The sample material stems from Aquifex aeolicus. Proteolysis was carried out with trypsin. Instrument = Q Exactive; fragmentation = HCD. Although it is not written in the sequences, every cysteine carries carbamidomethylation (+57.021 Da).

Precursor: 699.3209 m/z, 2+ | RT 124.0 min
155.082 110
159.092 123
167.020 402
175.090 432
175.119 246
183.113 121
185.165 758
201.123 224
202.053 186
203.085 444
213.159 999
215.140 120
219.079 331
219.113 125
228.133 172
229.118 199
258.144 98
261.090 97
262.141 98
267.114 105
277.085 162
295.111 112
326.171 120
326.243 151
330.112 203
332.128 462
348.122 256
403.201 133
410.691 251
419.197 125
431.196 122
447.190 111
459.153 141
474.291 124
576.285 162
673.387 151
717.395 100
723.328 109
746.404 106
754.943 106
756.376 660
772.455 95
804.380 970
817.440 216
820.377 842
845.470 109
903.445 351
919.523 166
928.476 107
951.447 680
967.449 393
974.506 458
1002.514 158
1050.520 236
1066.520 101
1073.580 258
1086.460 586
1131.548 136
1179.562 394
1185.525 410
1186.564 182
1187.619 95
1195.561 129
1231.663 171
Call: AMEVFPM(ox)WAGSR [leaning, 70%]; else AM(ox)EVFPMWAGSR [doubtful, 30%]
Protein match: Ferredoxin oxidoreductase alpha subunit (forA1, O67254); Species: Aquifex aeolicus; Neutral mass: 1396.627 Da
Fragment matches under the best match:
175.119 y1
576.285 y5
723.328 y6
820.377 y7
410.691 y7++
967.449 y8
1066.520 y9
1195.561 y10
203.085 b2
332.128 b3
431.196 b4
756.376 y7-CH4SO
903.445 y8-CH4SO
1002.514 y9-CH4SO
175.090 a2
403.201 a4
159.092 imm(W)